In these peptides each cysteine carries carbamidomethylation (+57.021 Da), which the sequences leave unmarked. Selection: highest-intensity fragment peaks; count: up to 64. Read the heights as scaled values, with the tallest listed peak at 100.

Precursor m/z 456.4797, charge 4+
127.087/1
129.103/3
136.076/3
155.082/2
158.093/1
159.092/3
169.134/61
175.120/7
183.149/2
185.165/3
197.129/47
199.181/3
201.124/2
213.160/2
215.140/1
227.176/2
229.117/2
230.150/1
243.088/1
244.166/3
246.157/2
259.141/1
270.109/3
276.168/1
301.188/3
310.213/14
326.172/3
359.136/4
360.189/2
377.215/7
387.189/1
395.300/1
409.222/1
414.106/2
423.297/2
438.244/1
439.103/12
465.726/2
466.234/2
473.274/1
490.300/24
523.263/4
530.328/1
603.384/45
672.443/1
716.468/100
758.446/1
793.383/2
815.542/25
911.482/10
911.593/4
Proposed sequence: GAHDLDALHWLAGGYAR
Match confidence: 90%
Mods: none
Calculated mass: 1821.8911 Da
Explained intensity: 6%
Backbone bonds with an ion: 6 of 16
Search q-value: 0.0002
Taxon: Streptomyces rimosus
Measured neutral mass: 1821.890 Da
Peaks accounted for: 136.076 -> imm. Y, 158.093 -> y1-NH3, 159.092 -> imm. W, 175.120 -> y1, 246.157 -> y2, 409.222 -> y3, 465.726 -> b9^2, 523.263 -> y5, 793.383 -> b8

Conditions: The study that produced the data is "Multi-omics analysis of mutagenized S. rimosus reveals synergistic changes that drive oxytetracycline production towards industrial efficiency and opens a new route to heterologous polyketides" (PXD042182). The sample comes from Streptomyces rimosus subsp. rimosus. Experimental condition: material: cells. Digestion was done with trypsin. What were the spectra measured on? Q Exactive HF. The peak lists were processed by MaxQuant, which moves fragments of known charge to their 1+ m/z.